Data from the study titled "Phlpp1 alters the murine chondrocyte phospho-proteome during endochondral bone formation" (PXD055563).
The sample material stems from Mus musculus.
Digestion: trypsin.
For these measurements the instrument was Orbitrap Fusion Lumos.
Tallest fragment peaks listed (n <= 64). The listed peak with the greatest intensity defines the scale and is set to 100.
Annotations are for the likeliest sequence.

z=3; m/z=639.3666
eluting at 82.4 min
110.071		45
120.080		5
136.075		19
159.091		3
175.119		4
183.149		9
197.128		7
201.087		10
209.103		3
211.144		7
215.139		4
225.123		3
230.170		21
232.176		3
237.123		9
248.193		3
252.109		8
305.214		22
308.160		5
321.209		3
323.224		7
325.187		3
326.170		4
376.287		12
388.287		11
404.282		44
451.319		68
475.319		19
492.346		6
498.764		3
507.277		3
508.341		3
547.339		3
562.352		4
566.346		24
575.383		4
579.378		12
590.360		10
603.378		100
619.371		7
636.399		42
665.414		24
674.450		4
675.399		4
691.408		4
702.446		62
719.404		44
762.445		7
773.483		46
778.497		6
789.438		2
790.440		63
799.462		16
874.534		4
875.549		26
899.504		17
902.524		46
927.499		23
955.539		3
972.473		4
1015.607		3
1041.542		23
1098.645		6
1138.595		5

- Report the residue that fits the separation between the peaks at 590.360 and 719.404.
  A gap of 129.044 fits glutamate (E), residue mass 129.043.

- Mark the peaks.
  immonium H 110.071; immonium W 159.091; PL-CO internal 183.149; EA internal 201.087; AH internal 209.103; PL internal 211.144; HN internal 252.109; intact tag 305.214; NPL internal 325.187; a1 376.287; b1 404.282; y1 451.319; y2 566.346; b2 590.360; y3 665.414; a3 691.408; b3 719.404; a4 762.445; y4 778.497; b4 790.440; y5 875.549; a5 899.504; b5 927.499; b6 1041.542; b7 1138.595

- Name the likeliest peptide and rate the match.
  (+304.21)-VWEAHNPLVDK(+304.21) - 99%
Likely co-fragmented peptide: (+304.21)-VAQVAEITYGQK(+304.21)/3 at m/z 639.04, with b2 475.319; y2 579.378; b3 603.378; y3 636.399; b4 702.446; b5 773.483; y4 799.462; b6 902.524; b7 1015.607